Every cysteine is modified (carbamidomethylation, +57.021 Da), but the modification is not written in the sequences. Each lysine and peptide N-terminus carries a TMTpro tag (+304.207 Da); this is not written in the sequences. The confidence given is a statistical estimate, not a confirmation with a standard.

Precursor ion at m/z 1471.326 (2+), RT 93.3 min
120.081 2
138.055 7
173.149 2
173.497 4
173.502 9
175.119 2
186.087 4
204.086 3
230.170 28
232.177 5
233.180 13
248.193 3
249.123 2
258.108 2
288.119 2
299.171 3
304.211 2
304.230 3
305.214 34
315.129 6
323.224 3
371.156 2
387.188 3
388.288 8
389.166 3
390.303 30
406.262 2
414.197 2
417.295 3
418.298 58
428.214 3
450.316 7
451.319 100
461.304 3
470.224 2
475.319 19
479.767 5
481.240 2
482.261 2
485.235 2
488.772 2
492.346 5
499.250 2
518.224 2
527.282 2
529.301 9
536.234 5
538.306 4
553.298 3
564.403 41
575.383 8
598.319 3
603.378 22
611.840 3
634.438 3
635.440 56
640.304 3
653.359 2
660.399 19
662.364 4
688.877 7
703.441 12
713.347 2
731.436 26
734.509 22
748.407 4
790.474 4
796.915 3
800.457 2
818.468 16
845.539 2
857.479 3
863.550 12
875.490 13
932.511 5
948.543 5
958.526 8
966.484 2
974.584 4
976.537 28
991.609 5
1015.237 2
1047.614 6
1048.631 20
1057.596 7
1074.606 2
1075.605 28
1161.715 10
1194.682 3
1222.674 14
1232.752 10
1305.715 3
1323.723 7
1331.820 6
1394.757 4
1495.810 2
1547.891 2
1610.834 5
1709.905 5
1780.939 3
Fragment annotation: 451.319 = y1 +K; 564.403 = y2 +I; 635.440 = y3 +A; 734.509 = y4 +V; 863.550 = y5 +E; 991.609 = y6 +Q; 1048.631 = y7 +G; 1161.715 = y8 +L; 1232.752 = y9 +A; 1331.820 = y10 +V; 1547.891 = y12 +TD; 418.298 = b1 +I; 475.319 = b2 +G; 603.378 = b3 +Q; 660.399 = b4 +G; 731.436 = b5 +A; 818.468 = b6 +S; 875.490 = b7 +G; 976.537 = b8 +T; 1075.605 = b9 +V; 1222.674 = b10 +F; 1323.723 = b11 +T; 1394.757 = b12 +A; 1495.810 = b13 +T; 1610.834 = b14 +D; 1709.905 = b15 +V; 1780.939 = b16 +A; 845.539 = y5-H2O; 974.584 = y6-NH3; 800.457 = b6-H2O; 857.479 = b7-H2O; 958.526 = b8-H2O; 1057.596 = b9-H2O; 1305.715 = b11-H2O; 390.303 = a1; 575.383 = a3; 703.441 = a5; 790.474 = a6; 948.543 = a8; 1047.614 = a9; 1194.682 = a10; 186.087 = int GQ; 249.123 = int FT; 258.108 = int QE; 288.119 = int ATD; 299.171 = int LGQ; 315.129 = int GQE; 387.188 = int ATDV; 389.166 = int TATD; 414.197 = int GQEV; 428.214 = int LGQE; 120.081 = F immonium; 305.214 = whole tag
Call: IGQGASGTVFTATDVALGQEVAIK, 99%
Calculated monoisotopic mass: 2940.6417 Da | Cleavages seen: 23 of 23 | Protein match: Serine/threonine-protein kinase PAK 2 (Pak2, Q64303) | Residues: 255-278 | Organism: Rattus norvegicus

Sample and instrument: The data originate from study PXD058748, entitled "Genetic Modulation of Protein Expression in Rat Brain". The biological material was derived from Rattus norvegicus. The sample: material: whole brain. Peptides were produced with trypsin as the protease. Acquired on Orbitrap Fusion with HCD.